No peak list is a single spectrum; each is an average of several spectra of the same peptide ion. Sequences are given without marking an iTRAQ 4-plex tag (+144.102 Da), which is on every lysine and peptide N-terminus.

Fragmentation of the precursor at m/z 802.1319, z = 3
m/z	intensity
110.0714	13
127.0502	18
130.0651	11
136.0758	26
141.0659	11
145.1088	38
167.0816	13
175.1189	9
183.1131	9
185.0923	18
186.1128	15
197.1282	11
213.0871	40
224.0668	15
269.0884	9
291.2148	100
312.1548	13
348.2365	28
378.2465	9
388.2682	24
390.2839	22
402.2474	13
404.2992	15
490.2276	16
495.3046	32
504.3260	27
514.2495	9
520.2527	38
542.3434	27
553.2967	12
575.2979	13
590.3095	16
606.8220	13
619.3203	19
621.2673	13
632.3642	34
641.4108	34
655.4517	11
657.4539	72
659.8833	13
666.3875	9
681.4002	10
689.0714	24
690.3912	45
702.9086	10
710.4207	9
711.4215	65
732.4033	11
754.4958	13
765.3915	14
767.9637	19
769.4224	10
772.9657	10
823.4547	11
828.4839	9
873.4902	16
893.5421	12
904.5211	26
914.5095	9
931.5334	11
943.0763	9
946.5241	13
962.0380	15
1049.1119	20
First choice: YPDVIQIIKDQIGENVK, 99%
Chemical formula: C101[13C]9H182N25[15N]3O31
Matched intensity: 36%
Backbone bonds with an ion: 11 of 16
Stretches of unproven order: P2-D3, K9-D10, Q11-I12, G13-E14
Assigned peaks: y1 = 291.2148, y2 = 390.2839, y3 = 504.3260, y5 = 690.3912, y7 = 931.5334, y9 2+ = 659.8833, y11 2+ = 772.9657, y13 2+ = 893.5421, y14 2+ = 943.0763, y16 2+ = 1049.1119, b3 = 520.2527, b4 = 619.3203, b5 = 732.4033, y7-NH3 = 914.5095, y12-NH3 2+ = 828.4839, internal PDV = 312.1548, internal PDVIQ = 553.2967, internal PDVIQI = 666.3875, imm Y = 136.0758, intact tag = 145.1088

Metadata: The sample originates from Plasmodium falciparum. The method of fragmentation was HCD.